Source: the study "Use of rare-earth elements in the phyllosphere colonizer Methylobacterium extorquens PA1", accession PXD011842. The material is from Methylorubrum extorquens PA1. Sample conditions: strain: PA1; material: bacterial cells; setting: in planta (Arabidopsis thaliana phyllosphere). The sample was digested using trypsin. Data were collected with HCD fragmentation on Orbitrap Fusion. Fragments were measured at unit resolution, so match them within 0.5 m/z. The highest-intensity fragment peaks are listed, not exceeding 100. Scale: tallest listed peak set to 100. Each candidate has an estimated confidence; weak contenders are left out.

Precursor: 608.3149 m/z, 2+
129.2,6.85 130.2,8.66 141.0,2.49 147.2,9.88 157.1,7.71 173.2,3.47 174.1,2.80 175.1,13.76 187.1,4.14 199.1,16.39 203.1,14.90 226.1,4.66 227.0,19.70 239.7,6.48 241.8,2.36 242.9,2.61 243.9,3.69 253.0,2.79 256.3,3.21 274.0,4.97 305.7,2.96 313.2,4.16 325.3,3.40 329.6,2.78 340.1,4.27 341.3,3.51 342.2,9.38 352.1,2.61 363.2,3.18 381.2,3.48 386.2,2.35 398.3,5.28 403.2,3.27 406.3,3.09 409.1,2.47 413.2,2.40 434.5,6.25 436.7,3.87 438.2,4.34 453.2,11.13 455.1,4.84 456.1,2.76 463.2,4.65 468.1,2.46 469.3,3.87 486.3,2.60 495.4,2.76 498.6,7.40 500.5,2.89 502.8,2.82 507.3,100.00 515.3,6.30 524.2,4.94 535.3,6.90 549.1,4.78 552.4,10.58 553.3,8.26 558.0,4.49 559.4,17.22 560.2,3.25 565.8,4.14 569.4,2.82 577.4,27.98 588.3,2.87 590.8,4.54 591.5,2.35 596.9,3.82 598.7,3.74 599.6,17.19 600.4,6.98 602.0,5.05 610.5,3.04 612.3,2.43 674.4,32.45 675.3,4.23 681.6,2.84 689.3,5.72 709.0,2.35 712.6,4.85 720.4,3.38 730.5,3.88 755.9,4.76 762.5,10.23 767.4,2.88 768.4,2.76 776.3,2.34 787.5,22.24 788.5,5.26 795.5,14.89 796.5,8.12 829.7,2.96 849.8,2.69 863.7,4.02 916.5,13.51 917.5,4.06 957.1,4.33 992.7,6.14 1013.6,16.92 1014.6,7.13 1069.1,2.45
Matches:
1) TTPEIDGEVVR | 99%
Elemental formula: C51H86N14O20
Error: +0.8 ppm
Share of listed intensity explained: 40%
Neutral mass: 1214.615 Da
Order not fixed by the main ion series: G7-R11
Assignments: y1-H2O = 157.1, y1 or a2 = 175.1, b2 = 203.1, y2-H2O = 256.3, y9 2+ = 507.3, b5-H2O = 524.2, y5 = 559.4, y5 M+1 = 560.2, p-H2O 2+ = 599.6, y6 = 674.4, y6 M+1 = 675.3, y7 = 787.5, y7 M+1 = 788.5, y8 = 916.5, y8 M+1 = 917.5, y9 = 1013.6, y9 M+1 = 1014.6